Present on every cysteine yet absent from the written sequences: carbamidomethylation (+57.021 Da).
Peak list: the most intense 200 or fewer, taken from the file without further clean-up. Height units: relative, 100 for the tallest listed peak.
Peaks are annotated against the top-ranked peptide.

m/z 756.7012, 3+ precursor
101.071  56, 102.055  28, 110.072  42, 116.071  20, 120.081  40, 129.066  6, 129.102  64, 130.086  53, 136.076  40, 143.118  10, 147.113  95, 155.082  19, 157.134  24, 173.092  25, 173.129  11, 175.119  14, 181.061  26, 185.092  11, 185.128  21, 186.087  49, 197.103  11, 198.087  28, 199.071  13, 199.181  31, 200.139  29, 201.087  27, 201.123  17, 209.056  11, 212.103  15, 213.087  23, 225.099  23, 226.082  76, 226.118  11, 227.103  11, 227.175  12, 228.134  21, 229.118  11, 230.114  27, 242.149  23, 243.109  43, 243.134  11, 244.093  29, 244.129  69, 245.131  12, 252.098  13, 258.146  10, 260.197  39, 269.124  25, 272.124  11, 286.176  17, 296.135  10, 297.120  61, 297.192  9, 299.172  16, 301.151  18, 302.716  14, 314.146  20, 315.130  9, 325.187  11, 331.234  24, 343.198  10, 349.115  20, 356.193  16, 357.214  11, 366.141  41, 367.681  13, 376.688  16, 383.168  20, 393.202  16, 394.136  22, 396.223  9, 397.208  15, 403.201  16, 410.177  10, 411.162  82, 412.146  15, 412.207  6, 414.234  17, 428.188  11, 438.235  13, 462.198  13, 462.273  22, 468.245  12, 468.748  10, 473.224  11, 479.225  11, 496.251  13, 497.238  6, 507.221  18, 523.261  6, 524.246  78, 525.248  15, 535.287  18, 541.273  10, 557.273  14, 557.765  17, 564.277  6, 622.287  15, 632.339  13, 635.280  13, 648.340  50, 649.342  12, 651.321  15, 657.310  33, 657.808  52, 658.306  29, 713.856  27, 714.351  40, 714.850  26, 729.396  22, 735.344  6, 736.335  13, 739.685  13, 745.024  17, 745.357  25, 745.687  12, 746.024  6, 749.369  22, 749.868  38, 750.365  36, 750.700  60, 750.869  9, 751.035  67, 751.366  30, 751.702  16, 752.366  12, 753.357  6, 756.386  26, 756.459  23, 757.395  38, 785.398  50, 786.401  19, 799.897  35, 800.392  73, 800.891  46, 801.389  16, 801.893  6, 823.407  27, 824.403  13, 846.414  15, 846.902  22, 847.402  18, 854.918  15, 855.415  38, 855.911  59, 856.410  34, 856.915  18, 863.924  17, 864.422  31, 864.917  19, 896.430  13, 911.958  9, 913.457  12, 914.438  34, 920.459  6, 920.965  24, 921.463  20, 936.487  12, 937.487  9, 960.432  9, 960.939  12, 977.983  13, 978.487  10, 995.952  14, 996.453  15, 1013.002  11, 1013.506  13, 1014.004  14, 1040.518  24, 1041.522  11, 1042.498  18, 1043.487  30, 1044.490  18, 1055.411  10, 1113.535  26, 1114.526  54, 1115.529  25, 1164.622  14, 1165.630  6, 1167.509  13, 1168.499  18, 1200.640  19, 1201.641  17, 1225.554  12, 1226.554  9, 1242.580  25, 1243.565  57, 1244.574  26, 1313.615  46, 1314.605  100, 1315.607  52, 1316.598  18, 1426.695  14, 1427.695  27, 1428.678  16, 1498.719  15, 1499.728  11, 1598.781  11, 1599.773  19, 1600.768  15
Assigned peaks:
1314.605  y12
147.113  y1
411.162  b4-17
524.246  b5-17
226.082  b2-17
800.392  y15^2
751.035  precursor-18^3+i
129.102  y1-18
297.120  b3-17
750.700  precursor-18^3
855.911  y16-17^2
1243.565  y11
101.071  a1
1114.526  y10
130.086  y1-17
1315.607  y12+i
657.808  y12^2
785.398  y7
648.340  y6
186.087  NA internal
800.891  y15^2+i
243.109  b2
110.072  immonium H
714.351  y13^2
260.197  y2
749.868  y14^2
855.415  y16-18^2
750.365  y14^2+i
856.410  y16-17^2+i
914.438  y8
864.422  y16^2
751.366  precursor-18^3+2i
1043.487  y9
200.139  NL-28 internal
658.306  y12^2+i
102.055  immonium E
1427.695  y13
201.087  AE internal
230.114  QT internal
823.407  b8-18
714.850  y13^2+i
1244.574  y11+i
173.092  TA internal
1115.529  y10+i
157.134  AI-28 internal
331.234  y3
920.965  y17^2
225.099  b2-18
242.149  LQ internal
462.273  y4
228.134  NL internal
185.128  AI internal
314.146  b3
921.463  y17^2+i
155.082  TA-18 internal
1599.773  y15
864.917  y16^2+i
786.401  y7+i
856.915  y16-17^2+2i
301.151  QTA internal
1044.490  y9+i
414.234  LQTA internal
286.176  TAI internal
557.765  y10^2
356.193  NLQ internal
393.202  y7^2
299.172  ANL internal
801.389  y15^2+2i
751.702  precursor-18^3+3i
212.103  QT-18 internal
651.321  b6-18
622.287  y11^2
1600.768  y15+i
1498.719  y14
996.453  b19-18^2+i
525.248  b5-17+i
995.952  b19-18^2
896.430  y8-18
977.983  y18^2
936.487  b9-18
649.342  y6+i
1225.554  y11-18
960.939  b18-18^2+i
1499.728  y14+i
428.188  b4
325.187  LQT-18 internal
272.124  AEA internal
357.214  TAIA internal
978.487  y18^2+i
410.177  b4-18
296.135  b3-18
343.198  LQT internal
541.273  b5
750.869  y14^2+2i
937.487  b9-18+i
960.432  b18-18^2
911.958  y17-18^2
1226.554  y11-18+i
523.261  b5-18
753.357  b7-17
801.893  y15^2+3i
Plausible peptides:
1. QNANLQTAIAEAEQ(deam)HGEMALK, probability 99%
Formula: C94H154N28O35S
Share of listed intensity explained: 63%
Cleavages seen: 18 of 20
Source protein: Keratin, type II cytoskeletal 3 (KRT3, P12035)
Protein positions: 438-458
Taxon: Homo sapiens

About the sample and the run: The sample derives from Homo sapiens. The enzyme used for digestion was trypsin. Fragmentation used: HCD.